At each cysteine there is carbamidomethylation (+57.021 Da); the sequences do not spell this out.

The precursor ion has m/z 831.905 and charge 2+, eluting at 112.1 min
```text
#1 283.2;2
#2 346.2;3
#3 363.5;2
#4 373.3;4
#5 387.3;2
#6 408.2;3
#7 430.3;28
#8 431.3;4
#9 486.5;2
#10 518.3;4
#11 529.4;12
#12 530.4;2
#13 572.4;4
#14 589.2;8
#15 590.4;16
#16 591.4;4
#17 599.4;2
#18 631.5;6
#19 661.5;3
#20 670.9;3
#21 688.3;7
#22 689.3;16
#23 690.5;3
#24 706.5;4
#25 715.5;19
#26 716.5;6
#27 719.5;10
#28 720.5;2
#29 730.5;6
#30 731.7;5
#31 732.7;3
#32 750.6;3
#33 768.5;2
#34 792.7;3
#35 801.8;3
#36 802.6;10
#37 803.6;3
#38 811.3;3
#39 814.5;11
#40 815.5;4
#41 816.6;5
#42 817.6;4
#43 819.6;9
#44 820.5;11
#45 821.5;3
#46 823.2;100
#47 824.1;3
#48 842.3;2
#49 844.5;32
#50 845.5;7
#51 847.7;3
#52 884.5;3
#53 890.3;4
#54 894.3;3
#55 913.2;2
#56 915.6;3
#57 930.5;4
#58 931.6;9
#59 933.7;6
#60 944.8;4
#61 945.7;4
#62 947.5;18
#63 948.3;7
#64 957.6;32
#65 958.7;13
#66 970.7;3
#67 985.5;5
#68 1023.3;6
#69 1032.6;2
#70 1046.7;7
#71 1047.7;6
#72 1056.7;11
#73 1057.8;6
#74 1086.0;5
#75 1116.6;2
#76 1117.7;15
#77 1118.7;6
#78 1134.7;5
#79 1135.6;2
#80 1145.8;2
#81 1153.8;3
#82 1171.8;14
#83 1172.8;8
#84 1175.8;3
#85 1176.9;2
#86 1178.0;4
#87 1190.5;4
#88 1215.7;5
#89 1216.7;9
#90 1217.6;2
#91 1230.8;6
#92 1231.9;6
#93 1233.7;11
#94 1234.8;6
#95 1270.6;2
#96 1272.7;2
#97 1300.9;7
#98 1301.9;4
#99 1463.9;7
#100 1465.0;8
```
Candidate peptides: {"QAYEDVIEWVGPKE": "99%"}
Mods: none
Elemental formula: C76H111N17O25
Bonds covered: 9 of 13
Protein match: Putative NAD(P)H nitroreductase SAV2523 (SAV2523, Q99RB2)
Location: 210-223
Protein's organism: Staphylococcus aureus
Annotation: b3-NH3 at 346.2, y3 at 373.3, y4 at 430.3, y4 iso1 at 431.3, y5 at 529.4, y5 iso1 at 530.4, b5-H2O at 589.2, b5-NH3 at 590.4, b5-NH3 iso1 at 591.4, b6-NH3 at 689.3, b6-NH3 iso1 at 690.5, b6 at 706.5, y6 at 715.5, y6 iso1 at 716.5, b7-NH3 at 802.6, b7-NH3 iso1 at 803.6, b7 at 819.6, prec-H2O++ at 823.2, y7 at 844.5, y7 iso1 at 845.5, b8-H2O at 930.5, b8-NH3 at 931.6, y8 at 957.6, y8 iso1 at 958.7, y9 at 1056.7, y9 iso1 at 1057.8, b9-H2O at 1116.6, b9-NH3 at 1117.7, b9-NH3 iso1 at 1118.7, b9 at 1134.7, b9 iso1 at 1135.6, y10-H2O at 1153.8, y10 at 1171.8, y10 iso1 at 1172.8, b10-H2O at 1215.7, b10-NH3 at 1216.7, b10-NH3 iso1 at 1217.6, b10 at 1233.7, b10 iso1 at 1234.8, b11-H2O at 1272.7, y12 at 1463.9, y12 iso1 at 1465.0

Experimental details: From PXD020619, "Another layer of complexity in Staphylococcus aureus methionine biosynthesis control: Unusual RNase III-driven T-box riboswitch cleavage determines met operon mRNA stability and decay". This sample is of Staphylococcus aureus subsp. aureus str. Newman origin. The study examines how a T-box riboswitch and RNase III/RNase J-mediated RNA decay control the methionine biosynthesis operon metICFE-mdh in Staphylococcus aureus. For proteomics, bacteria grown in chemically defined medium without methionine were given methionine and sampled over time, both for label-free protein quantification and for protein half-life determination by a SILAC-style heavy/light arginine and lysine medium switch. Digestion protease: trypsin. Tandem mass spectra were obtained by CID. Fragments were measured at unit resolution, so match them within 0.5 m/z.